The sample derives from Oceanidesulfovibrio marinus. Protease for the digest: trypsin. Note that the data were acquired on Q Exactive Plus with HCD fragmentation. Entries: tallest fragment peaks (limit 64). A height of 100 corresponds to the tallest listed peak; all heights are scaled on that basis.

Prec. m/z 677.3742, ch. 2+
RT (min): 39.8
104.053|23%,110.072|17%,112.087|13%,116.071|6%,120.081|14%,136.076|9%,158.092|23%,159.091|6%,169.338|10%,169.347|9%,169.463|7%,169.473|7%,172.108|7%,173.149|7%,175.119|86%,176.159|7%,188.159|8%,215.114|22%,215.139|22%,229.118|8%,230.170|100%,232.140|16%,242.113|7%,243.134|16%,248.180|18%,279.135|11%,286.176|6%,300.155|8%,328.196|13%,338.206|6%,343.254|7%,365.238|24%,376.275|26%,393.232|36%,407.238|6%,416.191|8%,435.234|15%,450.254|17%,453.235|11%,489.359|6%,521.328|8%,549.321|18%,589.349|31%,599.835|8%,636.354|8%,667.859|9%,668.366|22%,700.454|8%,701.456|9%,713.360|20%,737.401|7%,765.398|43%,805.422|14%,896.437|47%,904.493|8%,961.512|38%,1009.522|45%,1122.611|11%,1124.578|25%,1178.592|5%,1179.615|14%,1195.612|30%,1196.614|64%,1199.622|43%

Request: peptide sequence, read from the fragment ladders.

For precursor m/z 677.3742 and charge 2+: neutral mass 1352.734 Da.

The y series is read from the C-terminus and starts from water plus a proton (19.018):
y1 175.119: +156.101 = R
y2 232.140: +57.021 = G
y? 589.349: +357.209 = a gap (residues unknown)
y? 805.422: +216.073 = a gap that fits D + T, or E + S (order open)
y? 904.493: +99.071 = V
y? 961.512: +57.019 = G
The last y ion falls 392.23 short of MH+, which corresponds to Y with the terminal +229.16

b series, read from the N-terminus, starting from a proton (1.007):
b1 393.232: +392.225 = Y with the terminal +229.16
b2 450.254: +57.022 = G
b3 549.321: +99.067 = V
b4 636.354: +87.033 = S
b5 765.398: +129.044 = E
b6 896.437: +131.039 = M
b7 1009.522: +113.085 = L/I
b8 1122.611: +113.089 = L/I
b9 1179.615: +57.004 = G
Subtract the last b ion from the whole peptide (MH+, less water): 156.12 = R

(+229.16)-YGVSEMLIGR, calculated mass 1352.733 Da, is the peptide that was matched. The ladders do not distinguish L from I.

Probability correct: 99%
Peak identities:
- 104.053: imm(M)
- 112.087: imm(R-NH3)
- 136.076: imm(Y)
- 158.092: y(1)-NH3
- 175.119: y(1)
- 215.114: y(2)-NH3
- 230.170: cleaved tag
- 232.140: y(2)
- 328.196: y(3)-NH3
- 365.238: a(1)
- 393.232: b(1)
- 450.254: b(2)
- 521.328: a(3)
- 549.321: b(3)
- 589.349: y(5)
- 636.354: b(4)
- 668.366: p-H2O²⁺
- 737.401: a(5)
- 765.398: b(5)
- 805.422: y(7)
- 896.437: b(6)
- 904.493: y(8)
- 961.512: y(9)
- 1009.522: b(7)
- 1122.611: b(8)
- 1179.615: b(9)